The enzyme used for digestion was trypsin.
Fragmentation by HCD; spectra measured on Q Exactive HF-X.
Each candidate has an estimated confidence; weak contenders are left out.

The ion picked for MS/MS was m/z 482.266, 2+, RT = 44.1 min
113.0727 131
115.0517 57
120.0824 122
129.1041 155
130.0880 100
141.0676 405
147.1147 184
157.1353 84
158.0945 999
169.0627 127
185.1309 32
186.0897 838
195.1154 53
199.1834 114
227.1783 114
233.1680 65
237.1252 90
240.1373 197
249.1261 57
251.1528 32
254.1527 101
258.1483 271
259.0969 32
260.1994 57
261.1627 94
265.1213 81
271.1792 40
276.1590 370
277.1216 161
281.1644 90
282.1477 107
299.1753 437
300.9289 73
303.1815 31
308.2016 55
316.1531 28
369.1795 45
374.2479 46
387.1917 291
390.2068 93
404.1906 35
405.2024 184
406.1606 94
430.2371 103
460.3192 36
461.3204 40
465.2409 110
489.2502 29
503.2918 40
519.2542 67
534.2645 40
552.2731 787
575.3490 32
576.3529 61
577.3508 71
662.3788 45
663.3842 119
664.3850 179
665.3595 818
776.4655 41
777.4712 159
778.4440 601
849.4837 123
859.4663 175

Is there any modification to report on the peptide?
No modification to report.

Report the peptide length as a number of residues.
It has 8 residues.

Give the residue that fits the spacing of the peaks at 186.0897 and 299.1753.
Difference 113.0856, in line with leucine or isoleucine (L/I) (residue mass 113.0841).

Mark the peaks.
120.0824 [immonium F], 129.1041 [y1-H2O], 130.0880 [y1-NH3], 147.1147 [y1], 157.1353 [internal AL-CO], 158.0945 [a2], 169.0627 [b2-NH3], 185.1309 [internal AL], 186.0897 [b2], 199.1834 [internal LI-CO], 227.1783 [internal LI], 233.1680 [internal IF-CO], 249.1261 [internal FE-CO], 258.1483 [y2-H2O], 259.0969 [internal EE], 261.1627 [internal IF], 271.1792 [a3], 276.1590 [y2], 277.1216 [internal FE], 281.1644 [b3-H2O], 282.1477 [b3-NH3], 299.1753 [b3], 374.2479 [internal LIF], 387.1917 [y3-H2O], 390.2068 [internal IFE], 405.2024 [y3], 503.2918 [internal LIFE], 519.2542 [internal IFEE], 534.2645 [y4-H2O], 552.2731 [y4], 665.3595 [y5], 778.4440 [y6], 849.4837 [y7]

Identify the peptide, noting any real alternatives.
NALIFEEK 0.99